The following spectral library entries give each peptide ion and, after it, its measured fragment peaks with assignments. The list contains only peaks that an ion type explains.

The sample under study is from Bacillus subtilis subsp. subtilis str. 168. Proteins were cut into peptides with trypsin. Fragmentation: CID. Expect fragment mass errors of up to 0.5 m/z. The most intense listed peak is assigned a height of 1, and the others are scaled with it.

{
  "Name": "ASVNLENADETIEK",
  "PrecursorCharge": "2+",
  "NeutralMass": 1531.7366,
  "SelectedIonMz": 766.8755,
  "x": [276.1, 467.3, 490.4, 596.4, 619.4, 638.4, 688.2, 710.3, 734.5, 757.8, 805.4, 914.5, 919.5, 920.6, 1030.5, 1043.5, 1048.5, 1049.5, 1161.7, 1275.7],
  "ab": [0.09, 0.14, 0.19, 0.16, 0.18, 0.15, 0.18, 0.09, 0.42, 0.66, 0.22, 0.09, 1.00, 0.16, 0.15, 0.09, 0.93, 0.16, 0.30, 0.27],
  "annotation": ["y2", "b5-H2O", "y4", "b6-H2O", "y5", "y11 2+", "y12 2+", "b7-H2O", "y6", "precursor-H2O 2+", "y7", "b9", "y8", "y8 isotope", "y9-H2O", "b10", "y9", "y9 isotope", "y10", "y11"]
}
Posterior probability: 99%

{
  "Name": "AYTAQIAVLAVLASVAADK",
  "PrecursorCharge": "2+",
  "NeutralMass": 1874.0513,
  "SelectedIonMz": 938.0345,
  "x": [333.2, 503.3, 590.3, 591.5, 630.5, 648.5, 661.4, 662.3, 719.4, 774.5, 775.6, 818.6, 819.5, 873.5, 874.6, 913.6, 914.6, 929.3, 1002.6, 1003.7, 1057.8, 1058.7, 1101.8, 1102.8, 1156.7, 1214.6, 1215.7, 1227.7, 1228.8, 1285.8, 1286.9, 1341.0, 1341.9, 1373.0, 1453.9],
  "ab": [0.17, 0.14, 0.86, 0.26, 0.15, 0.25, 0.97, 0.30, 0.25, 0.66, 0.26, 0.31, 0.16, 1.00, 0.49, 0.21, 0.13, 0.14, 0.58, 0.16, 0.67, 0.38, 0.45, 0.24, 0.25, 0.60, 0.28, 0.75, 0.54, 0.43, 0.34, 0.21, 0.21, 0.12, 0.19],
  "annotation": ["y3", "y5", "y6", "y6 isotope", "b6-H2O", "b6", "y7", "y7 isotope", "b7", "y8", "y8 isotope", "b8", "b8 isotope", "y9", "y9 isotope", "b9-H2O", "b9-H2O isotope", "precursor-H2O 2+", "b10", "b10 isotope", "y11", "y11 isotope", "b11", "b11 isotope", "y12", "b12", "b12 isotope", "y13", "y13 isotope", "b13", "b13 isotope", "y14", "y14 isotope", "b14", "b15-H2O"]
}
Posterior probability: 99%

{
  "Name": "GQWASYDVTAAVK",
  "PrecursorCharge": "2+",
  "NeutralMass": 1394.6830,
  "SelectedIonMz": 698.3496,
  "x": [443.2, 489.4, 530.3, 588.4, 605.9, 689.5, 866.5, 867.6, 953.6, 1006.6, 1008.5, 1024.6, 1061.6, 1210.8, 1249.7],
  "ab": [0.20, 0.23, 0.17, 0.17, 0.52, 0.65, 0.59, 0.11, 1.00, 0.12, 0.12, 0.67, 0.23, 0.48, 0.30],
  "annotation": ["b4", "y5", "b5", "y6", "y11 2+", "precursor-H2O 2+", "y8", "y8 isotope", "y9", "y10-H2O", "b9", "y10", "b10-H2O", "y11", "b12"]
}
Posterior probability: 99%